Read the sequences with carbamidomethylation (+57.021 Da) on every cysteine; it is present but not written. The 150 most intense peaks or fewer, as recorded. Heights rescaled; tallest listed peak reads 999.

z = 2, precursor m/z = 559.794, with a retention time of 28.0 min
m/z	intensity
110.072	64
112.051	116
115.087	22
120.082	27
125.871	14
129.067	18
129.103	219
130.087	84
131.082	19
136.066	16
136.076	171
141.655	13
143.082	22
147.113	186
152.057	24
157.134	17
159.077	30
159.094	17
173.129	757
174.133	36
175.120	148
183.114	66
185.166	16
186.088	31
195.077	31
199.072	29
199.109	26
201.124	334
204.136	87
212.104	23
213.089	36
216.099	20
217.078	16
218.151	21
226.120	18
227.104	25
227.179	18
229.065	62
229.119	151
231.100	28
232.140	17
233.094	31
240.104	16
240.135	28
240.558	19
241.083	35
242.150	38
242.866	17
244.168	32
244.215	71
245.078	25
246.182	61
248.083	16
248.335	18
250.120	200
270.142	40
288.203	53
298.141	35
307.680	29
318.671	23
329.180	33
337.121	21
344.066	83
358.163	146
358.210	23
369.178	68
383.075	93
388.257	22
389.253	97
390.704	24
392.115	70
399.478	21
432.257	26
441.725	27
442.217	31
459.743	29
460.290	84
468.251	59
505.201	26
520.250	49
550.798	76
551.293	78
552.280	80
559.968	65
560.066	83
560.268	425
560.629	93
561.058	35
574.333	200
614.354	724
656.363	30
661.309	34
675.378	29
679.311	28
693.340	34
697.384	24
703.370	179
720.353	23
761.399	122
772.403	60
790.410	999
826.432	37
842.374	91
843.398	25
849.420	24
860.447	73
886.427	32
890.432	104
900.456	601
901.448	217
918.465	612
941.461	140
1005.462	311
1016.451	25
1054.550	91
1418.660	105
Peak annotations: 173.129 a2, 174.133 a2 iso1, 175.120 y1, 183.114 b2-H2O, 186.088 int. NA, 201.124 b2, 216.099 int. QS, 242.150 int. LQ, 288.203 y2, 329.180 b3, 389.253 y3, 459.743 y8^2+, 460.290 y4, 550.798 precursor-H2O^2+, 551.293 precursor-NH3^2+, 574.333 y5, 703.370 y6, 772.403 y7-H2O, 790.410 y7, 900.456 y8-H2O, 901.448 y8-NH3, 918.465 y8
Assignment: SLQSENATLR
Reliability: 0.99
Modified residues: none; Protein: Homeobox protein cut-like 1 (Cux1, P53564); Residues: 389-398; Observed mass: 1117.573 Da

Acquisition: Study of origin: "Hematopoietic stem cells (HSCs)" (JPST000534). Organism of origin: Mus musculus. The digest was prepared with trypsin. The mass spectrometer used for acquisition was Orbitrap Fusion Lumos.